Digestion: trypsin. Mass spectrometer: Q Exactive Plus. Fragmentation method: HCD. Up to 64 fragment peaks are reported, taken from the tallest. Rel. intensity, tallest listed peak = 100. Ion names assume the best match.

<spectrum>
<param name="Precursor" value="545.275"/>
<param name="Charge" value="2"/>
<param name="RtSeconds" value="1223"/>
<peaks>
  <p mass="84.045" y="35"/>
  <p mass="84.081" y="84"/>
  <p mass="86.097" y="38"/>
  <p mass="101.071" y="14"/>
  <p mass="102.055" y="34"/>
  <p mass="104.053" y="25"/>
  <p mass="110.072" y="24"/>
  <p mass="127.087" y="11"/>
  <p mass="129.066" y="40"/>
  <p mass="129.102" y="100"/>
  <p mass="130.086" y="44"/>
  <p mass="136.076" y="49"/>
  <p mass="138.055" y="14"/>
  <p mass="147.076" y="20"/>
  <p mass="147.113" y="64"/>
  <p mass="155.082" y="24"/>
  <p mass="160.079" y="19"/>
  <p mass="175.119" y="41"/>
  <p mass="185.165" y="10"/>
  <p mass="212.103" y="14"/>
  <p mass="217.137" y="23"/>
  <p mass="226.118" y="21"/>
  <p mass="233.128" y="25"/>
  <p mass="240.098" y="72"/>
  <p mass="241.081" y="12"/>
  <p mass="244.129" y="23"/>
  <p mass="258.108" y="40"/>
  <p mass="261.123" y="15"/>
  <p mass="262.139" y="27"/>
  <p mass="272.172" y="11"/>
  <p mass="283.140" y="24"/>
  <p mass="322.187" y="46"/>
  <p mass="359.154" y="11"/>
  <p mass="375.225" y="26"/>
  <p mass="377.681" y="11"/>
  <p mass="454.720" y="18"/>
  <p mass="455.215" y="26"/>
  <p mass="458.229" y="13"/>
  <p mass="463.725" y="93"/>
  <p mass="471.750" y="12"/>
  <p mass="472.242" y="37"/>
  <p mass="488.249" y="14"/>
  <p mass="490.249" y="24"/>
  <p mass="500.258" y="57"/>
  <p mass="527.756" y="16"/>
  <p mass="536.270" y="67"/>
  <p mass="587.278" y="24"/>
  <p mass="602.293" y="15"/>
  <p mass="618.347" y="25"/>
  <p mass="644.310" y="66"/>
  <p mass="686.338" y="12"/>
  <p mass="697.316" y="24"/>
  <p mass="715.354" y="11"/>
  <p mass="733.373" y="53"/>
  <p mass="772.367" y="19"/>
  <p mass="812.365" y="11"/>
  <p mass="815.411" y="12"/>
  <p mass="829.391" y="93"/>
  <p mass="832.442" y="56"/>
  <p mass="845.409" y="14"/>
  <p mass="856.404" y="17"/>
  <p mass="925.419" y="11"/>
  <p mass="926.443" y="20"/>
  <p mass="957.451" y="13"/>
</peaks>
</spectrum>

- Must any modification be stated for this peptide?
  Nope.

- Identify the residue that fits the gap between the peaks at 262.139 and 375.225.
  Subtraction gives 113.086, which matches the residue mass of leucine or isoleucine (L/I) (113.084).

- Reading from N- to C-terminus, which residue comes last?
  Lysine, i.e. K.

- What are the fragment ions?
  [(147.113, "y1 +K"), (262.139, "y2 +D"), (375.225, "y3 +L"), (490.249, "y4 +D"), (618.347, "y5 +K"), (733.373, "y6 +D"), (832.442, "y7 +V"), (258.108, "b2 +EQ"), (129.102, "y1-H2O"), (130.086, "y1-NH3"), (244.129, "y2-H2O"), (472.242, "y4-H2O"), (815.411, "y7-NH3"), (471.750, "y8-H2O^2"), (240.098, "b2-H2O"), (241.081, "b2-NH3"), (697.316, "b6-H2O"), (925.419, "b8-H2O"), (102.055, "a1"), (536.270, "parent-H2O^2"), (359.154, "int DKD"), (84.045, "imm. E-H2O"), (84.081, "imm. K-NH3"), (86.097, "imm. L/I"), (101.071, "imm. Q")]

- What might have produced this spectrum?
  EQVDKDLDK
Reliability: 99%
Alternatives: none in contention

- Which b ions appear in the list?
  b2.

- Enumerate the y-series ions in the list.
  y1, y2, y3, y4, y5, y6 and y7.